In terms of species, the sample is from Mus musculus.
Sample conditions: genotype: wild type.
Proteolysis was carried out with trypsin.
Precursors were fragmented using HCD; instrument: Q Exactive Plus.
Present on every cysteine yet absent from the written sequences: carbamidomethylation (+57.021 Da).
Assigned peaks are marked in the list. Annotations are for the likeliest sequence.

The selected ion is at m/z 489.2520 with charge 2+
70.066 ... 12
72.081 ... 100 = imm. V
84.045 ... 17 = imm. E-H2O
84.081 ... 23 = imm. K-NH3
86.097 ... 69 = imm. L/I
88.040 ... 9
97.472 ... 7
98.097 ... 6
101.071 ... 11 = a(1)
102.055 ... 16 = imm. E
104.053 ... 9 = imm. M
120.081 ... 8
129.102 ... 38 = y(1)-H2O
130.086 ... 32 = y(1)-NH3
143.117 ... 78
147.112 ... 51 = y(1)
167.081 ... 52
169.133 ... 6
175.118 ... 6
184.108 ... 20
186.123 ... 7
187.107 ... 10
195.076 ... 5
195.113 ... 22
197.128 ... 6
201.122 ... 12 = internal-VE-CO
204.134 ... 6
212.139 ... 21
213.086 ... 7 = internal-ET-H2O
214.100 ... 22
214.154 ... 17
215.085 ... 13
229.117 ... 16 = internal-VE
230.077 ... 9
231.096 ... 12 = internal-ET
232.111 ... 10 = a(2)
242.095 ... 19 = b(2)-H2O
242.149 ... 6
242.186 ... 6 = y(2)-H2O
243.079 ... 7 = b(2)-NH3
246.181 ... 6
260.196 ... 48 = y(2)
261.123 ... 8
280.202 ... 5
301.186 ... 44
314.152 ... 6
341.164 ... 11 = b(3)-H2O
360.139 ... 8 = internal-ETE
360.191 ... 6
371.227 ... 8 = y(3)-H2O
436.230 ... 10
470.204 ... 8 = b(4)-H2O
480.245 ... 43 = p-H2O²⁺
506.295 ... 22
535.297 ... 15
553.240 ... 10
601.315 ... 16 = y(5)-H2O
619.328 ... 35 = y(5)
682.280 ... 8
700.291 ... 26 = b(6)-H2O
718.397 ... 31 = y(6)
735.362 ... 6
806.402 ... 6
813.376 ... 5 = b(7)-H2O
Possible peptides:
1. QMVETELK (confidence 0.99)
Chemical formula: C41H72N10O15S
Calculated mass: 976.4899 Da
Precursor mass error: -0.5 ppm
Cleavages seen: 4 of 7
Source protein: 14-3-3 protein epsilon (Ywhae, P62259)
Location: 87-94
Observed mass: 976.489 Da